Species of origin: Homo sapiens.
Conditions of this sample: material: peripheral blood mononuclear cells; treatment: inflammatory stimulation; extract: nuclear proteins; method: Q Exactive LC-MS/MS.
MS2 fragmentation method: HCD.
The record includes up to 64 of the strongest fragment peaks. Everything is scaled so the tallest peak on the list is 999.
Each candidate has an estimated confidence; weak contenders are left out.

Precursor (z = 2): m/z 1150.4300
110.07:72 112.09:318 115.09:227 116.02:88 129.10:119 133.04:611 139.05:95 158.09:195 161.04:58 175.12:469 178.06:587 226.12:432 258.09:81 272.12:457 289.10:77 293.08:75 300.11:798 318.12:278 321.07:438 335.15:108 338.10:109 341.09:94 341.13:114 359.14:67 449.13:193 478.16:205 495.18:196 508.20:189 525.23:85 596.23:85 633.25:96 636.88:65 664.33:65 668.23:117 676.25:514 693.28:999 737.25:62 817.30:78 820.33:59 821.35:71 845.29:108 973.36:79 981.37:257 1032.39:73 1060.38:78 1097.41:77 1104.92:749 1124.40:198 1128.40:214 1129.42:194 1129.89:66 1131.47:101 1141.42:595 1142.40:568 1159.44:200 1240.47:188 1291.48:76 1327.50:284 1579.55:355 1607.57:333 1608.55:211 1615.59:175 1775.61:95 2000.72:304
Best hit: C(+57.02)RPQC(+57.02)C(+57.02)Q(+0.98)PAC(+57.02)C(+57.02)QPTC(+57.02)C(+57.02)R
Est. probability: 65%
Other possibilities: C(+57.02)RPQC(+57.02)C(+57.02)QPAC(+57.02)C(+57.02)QPTC(+57.02)C(+57.02)R as its M+1 isotope, probability 15%; C(+57.02)RPQ(+0.98)C(+57.02)C(+57.02)QPAC(+57.02)C(+57.02)QPTC(+57.02)C(+57.02)R, probability 15%
Protein match: Keratin-associated protein 4-9 (KRTAP4-9, Q9BYQ8); Location: 90-106; Taxon: Homo sapiens; Measured neutral mass: 2298.845 Da
Ion assignments for the leading candidate: 175.12 = y1 | 335.15 = y2 | 495.18 = y3 | 596.23 = y4 | 693.28 = y5 | 821.35 = y6 | 981.37 = y7 | 1141.42 = y8 | 1159.44 = b9 | 1607.57 = b12 | 158.09 = y1-NH3 | 318.12 = y2-NH3 | 478.16 = y3-NH3 | 676.25 = y5-NH3 | 1291.48 = y10-H2O | 300.11 = b2-NH3 | 525.23 = b4-NH3 | 845.29 = b6-NH3 | 973.36 = b7-H2O | 1142.40 = b9-NH3 | 133.04 = a1 | 226.12 = internal-PQ | 289.10 = internal-QC(+57.02) | 293.08 = internal-C(+57.02)C(+57.02)-CO | 321.07 = internal-C(+57.02)C(+57.02) | 449.13 = internal-QC(+57.02)C(+57.02) | 112.09 = Imm-R-NH3